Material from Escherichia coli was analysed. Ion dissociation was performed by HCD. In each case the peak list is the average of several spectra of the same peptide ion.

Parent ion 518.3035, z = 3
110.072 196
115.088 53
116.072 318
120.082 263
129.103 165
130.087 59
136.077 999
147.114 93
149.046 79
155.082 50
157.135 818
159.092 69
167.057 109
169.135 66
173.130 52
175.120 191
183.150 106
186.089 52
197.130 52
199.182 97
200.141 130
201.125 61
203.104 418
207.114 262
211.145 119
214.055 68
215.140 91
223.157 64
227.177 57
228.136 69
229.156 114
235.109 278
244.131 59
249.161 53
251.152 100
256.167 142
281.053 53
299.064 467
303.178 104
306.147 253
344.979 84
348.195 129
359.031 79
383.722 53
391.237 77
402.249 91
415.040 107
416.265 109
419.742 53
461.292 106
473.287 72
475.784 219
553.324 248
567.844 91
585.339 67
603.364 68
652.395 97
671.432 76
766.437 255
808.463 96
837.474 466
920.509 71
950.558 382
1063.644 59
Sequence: ALYAAILANVHLQR (confidence 0.98)
Mods: none | Matched intensity: 58% | Backbone bonds with an ion: 11 of 13 | Order not shown by the fragments: A1-Y3
Marked peaks:
110.072: imm H
136.077: imm Y
157.135: a2
175.120: y1
186.089: internal AN
199.182: internal IL-CO
207.114: internal YA-CO
223.157: internal HL-CO
227.177: internal IL
235.109: internal YA
251.152: internal HL
256.167: internal AAI
303.178: y2
306.147: internal YAA
348.195: b3
383.722: y6++
416.265: y3
475.784: y8++
553.324: y4
567.844: y10++
585.339: b6-H2O
652.395: y5
766.437: y6
837.474: y7
950.558: y8
1063.644: y9